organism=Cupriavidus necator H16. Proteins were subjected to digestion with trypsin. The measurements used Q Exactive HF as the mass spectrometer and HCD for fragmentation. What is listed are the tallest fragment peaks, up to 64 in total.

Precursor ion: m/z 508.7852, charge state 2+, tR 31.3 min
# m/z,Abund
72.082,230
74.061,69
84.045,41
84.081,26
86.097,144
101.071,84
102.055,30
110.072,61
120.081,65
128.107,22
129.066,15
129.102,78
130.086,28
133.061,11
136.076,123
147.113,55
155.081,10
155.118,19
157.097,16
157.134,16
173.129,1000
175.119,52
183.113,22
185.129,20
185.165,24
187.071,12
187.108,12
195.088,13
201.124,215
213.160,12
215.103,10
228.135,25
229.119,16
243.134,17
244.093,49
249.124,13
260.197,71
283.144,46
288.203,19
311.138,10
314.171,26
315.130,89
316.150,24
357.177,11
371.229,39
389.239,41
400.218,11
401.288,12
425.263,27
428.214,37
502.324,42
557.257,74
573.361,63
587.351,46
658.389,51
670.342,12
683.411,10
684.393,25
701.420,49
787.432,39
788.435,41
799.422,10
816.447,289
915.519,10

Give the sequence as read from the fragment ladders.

At charge 2+, a precursor m/z of 508.7852 gives a neutral mass of 1015.556 Da.

From a start of water plus a proton (19.018), the y ions read from the C-terminal end:
y1 147.113: +128.095 = K
y2 260.197: +113.084 = L/I
y3 389.239: +129.042 = E
y4 502.324: +113.085 = L/I
y5 573.361: +71.037 = A
y6 701.420: +128.059 = Q
y7 816.447: +115.027 = D
y8 915.519: +99.072 = V
MH+ minus the last y ion: 101.04 = T

b ladder, starting at 1.007 for a proton, read from the N-terminus:
b2 201.124: +200.117 = a gap that may be L/I + S, or T + V (this step gives no order)
b3 316.150: +115.026 = D

Calculated mass 1015.555 Da; matched peptide TVDQALEIK. The masses do not tell L from I, so that choice is not read from the ladders.

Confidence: 99%
Marked peaks:
147.113	y1
260.197	y2
389.239	y3
502.324	y4
573.361	y5
701.420	y6
816.447	y7
915.519	y8
201.124	b2
316.150	b3
129.102	y1-H2O
130.086	y1-NH3
371.229	y3-H2O
683.411	y6-H2O
684.393	y6-NH3
799.422	y7-NH3
400.218	y7-NH3^2+
183.113	b2-H2O
74.061	a1
173.129	a2
157.134	AL-CO internal
185.129	AL internal
187.108	VD-CO internal
215.103	VD internal
243.134	LE internal
244.093	DQ internal
314.171	ALE internal
315.130	DQA internal
72.082	V immonium
84.045	E-H2O immonium
84.081	K-NH3 immonium
86.097	L/I immonium
101.071	Q immonium
102.055	E immonium
Apparently also in the isolation window: AGVEAGEIIR, charge 2, m/z 507.78; its peaks: b2 129.066, y1 175.119, b3 228.135, y2 288.203, b4 357.177, y3 401.288, b5 428.214, y5 587.351, y6 658.389, y7 787.432